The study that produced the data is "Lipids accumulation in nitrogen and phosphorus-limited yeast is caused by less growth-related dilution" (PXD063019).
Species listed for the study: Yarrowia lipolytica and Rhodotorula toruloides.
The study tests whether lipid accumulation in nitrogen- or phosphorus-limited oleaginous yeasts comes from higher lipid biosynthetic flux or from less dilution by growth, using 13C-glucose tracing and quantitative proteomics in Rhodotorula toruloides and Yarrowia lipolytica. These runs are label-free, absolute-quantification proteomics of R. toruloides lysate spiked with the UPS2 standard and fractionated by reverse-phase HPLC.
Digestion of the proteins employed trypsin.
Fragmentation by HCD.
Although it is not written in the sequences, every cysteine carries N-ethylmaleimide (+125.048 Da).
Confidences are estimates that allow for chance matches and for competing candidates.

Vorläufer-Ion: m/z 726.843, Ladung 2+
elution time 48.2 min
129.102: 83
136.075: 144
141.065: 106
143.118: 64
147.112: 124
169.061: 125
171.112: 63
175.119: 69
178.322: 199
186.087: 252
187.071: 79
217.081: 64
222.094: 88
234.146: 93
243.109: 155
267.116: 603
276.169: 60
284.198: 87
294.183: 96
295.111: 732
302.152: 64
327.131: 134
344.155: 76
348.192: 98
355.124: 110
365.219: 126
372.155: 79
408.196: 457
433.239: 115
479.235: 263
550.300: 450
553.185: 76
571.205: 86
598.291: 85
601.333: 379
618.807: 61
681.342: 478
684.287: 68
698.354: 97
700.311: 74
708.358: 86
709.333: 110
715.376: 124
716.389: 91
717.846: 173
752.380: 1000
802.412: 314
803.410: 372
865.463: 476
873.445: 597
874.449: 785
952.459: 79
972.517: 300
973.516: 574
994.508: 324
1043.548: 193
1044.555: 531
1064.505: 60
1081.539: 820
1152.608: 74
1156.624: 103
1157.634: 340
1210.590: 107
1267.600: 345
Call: ANGESEIAMGQAFK - almost certain
Chemical formula: C61H97N17O22S | Calculated monoisotopic mass: 1451.6715 Da | Explained intensity: 39% | Observed mass: 1451.671 Da | Stretches of unproven order: A1-N2, G10-Q11
Peak identities: 147.112: y1 | 294.183: y2 | 365.219: y3 | 550.300: y5 | 681.342: y6 | 752.380: y7 | 865.463: y8 | 433.239: y8 2+ | 994.508: y9 | 1081.539: y10 | 1210.590: y11 | 1267.600: y12 | 186.087: b2 | 243.109: b3 | 372.155: b4 | 129.102: y1-H2O | 348.192: y3-NH3 | 1064.505: y10-NH3 | 169.061: b2-NH3 | 355.124: b4-NH3 | 571.205: b6-NH3 | 684.287: b7-NH3 | 717.846: precursor-H2O 2+